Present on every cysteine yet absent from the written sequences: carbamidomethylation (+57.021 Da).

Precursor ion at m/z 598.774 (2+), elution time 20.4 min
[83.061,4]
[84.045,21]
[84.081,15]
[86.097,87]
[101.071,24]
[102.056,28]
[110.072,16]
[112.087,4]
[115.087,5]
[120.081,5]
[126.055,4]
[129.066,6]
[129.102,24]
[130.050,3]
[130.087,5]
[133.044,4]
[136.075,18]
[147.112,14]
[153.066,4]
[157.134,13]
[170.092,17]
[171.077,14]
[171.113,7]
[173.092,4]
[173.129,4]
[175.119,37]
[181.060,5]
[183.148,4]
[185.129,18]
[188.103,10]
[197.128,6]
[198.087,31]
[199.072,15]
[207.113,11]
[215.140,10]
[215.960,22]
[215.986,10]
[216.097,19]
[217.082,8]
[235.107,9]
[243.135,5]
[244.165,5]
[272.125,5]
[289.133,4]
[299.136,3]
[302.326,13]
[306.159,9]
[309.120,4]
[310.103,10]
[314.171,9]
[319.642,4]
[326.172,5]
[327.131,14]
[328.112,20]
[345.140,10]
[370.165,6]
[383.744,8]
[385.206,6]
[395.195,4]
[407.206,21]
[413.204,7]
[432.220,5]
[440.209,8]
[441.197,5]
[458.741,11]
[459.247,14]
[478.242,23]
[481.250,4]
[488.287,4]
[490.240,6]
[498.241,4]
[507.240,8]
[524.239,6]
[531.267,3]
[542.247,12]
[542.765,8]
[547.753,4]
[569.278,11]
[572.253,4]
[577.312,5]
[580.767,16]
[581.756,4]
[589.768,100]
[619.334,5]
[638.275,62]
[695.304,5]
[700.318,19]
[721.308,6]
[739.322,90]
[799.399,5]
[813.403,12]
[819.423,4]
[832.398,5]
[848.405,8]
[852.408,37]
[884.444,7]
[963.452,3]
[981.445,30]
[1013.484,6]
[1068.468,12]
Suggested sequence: QSELTCATMR
Estimated probability: 99%
Competing matches: none in contention
Calculated monoisotopic mass: 1195.5325 Da
Cleavages seen: 8 of 9
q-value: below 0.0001
Measured neutral mass: 1195.533 Da
Residues the ladder does not order: Q1-S2
What each peak is: parent-H2O++ 589.768, y6 739.322, imm L/I 86.097, y5 638.275, y1 175.119, y7 852.408, b2-H2O 198.087, y8 981.445, imm E 102.056, a1 101.071, y4 478.242, y3 407.206, imm E-H2O 84.045, b3-NH3 328.112, b2 216.097, b2-NH3 199.072, b3-H2O 327.131, b5-NH3 542.247, b3 345.140, LT internal 215.140, a2 188.103, y2 306.159, b4-H2O 440.209, SE internal 217.082, LT-H2O internal 197.128, y6++ 370.165, y6-H2O 721.308, EL internal 243.135, b4-NH3 441.197, AT internal 173.092, y5++ 319.642, y2-NH3 289.133, imm R-NH3 112.087, imm C(cam) 133.044

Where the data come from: Source organism: Giardia duodenalis assemblage B. The study tests how stable transfection with a plasmid expressing a foreign gene (E. coli glucuronidase A, GusA, with a puromycin resistance marker) changes the whole proteome of Giardia lamblia WBC6 trophozoites. Untransfected and GusA-transfected trophozoites were compared by label-free shotgun proteomics with three biological replicates each and three repeat injections. Sample conditions: strain: WBC6; material: trophozoites; genotype: wild type (untransfected); medium: modified TYI-S-33. Proteolysis: trypsin. Acquisition details: instrument Q Exactive HF, fragmentation HCD.